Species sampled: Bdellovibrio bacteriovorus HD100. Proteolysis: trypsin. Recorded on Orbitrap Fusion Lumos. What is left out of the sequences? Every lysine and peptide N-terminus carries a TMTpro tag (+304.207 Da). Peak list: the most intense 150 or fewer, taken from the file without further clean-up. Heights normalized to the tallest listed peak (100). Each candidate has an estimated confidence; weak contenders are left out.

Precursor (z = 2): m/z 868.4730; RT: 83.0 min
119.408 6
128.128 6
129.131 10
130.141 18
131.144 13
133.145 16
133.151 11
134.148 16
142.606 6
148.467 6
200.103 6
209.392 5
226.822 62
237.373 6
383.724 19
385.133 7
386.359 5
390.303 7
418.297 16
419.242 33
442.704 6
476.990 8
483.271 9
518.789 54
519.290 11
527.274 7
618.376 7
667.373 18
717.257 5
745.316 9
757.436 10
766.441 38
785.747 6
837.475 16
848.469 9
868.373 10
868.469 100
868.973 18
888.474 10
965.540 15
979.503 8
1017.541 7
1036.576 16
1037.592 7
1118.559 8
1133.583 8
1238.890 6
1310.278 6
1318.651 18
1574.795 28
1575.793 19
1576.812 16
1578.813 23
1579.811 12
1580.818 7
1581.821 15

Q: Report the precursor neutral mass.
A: Multiplying (m/z − 1.00728) by 2 gives a neutral mass of 1734.931 Da.

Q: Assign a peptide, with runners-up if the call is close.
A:
  IAETEMPGLMALR (very high, 99%)

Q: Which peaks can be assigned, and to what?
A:
| m/z | ion |
|---|---|
| 757.436 | y7 |
| 888.474 | y8 |
| 1118.559 | y10 |
| 1318.651 | y12 |
| 418.297 | b1 |
| 618.376 | b3 |
| 848.469 | b5 |
| 979.503 | b6 |
| 1133.583 | b8 |
| 390.303 | a1 |
| 868.469 | precursor^2+ |
| 128.128 | tag reporter |
| 129.131 | tag reporter |
| 130.141 | tag reporter |
| 131.144 | tag reporter |
| 133.145 | tag reporter |
| 133.151 | tag reporter |
| 134.148 | tag reporter |
| 868.973 | precursor^2+ iso1 |

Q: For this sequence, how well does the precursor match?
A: The theoretical m/z is 868.4739, which gives an error of -1.1 ppm.

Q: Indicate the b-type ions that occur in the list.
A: b1, b3, b5, b6 and b8.